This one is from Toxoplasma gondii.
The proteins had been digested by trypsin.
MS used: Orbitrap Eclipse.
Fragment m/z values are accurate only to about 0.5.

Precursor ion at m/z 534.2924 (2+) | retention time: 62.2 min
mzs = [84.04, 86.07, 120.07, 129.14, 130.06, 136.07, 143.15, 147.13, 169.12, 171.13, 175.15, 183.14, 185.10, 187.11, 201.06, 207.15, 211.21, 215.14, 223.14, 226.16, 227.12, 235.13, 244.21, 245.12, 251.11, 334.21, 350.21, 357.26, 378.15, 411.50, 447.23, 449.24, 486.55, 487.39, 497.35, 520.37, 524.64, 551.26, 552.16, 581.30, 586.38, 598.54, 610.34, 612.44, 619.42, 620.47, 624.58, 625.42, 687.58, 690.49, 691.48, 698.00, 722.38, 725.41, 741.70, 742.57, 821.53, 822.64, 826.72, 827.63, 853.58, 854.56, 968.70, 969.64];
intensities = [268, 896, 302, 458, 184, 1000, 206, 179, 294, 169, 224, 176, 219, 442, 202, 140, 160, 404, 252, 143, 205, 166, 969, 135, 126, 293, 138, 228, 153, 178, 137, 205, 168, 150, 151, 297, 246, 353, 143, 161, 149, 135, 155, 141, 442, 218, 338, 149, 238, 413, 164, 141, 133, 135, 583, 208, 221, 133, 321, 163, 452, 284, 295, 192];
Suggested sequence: VDYAVYLPK, probability 99%
Mods: none
Formula: C52H78N10O14
Monoisotopic mass: 1066.5699 Da
Intensity explained: 48%
Backbone bonds with an ion: 8 of 8
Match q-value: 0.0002
Organism: Toxoplasma gondii
Stretches of unproven order: none
Fragment assignments:
86.07 → imm. L/I
129.14 → y1-H2O
136.07 → imm. Y
147.13 → y1
187.11 → a2
215.14 → b2
226.16 → y2-H2O
244.21 → y2
350.21 → a3
357.26 → y3
378.15 → b3
449.24 → b4
520.37 → y4
619.42 → y5
620.47 → y5 iso1
690.49 → y6
691.48 → y6 iso1
853.58 → y7
854.56 → y7 iso1
968.70 → y8
969.64 → y8 iso1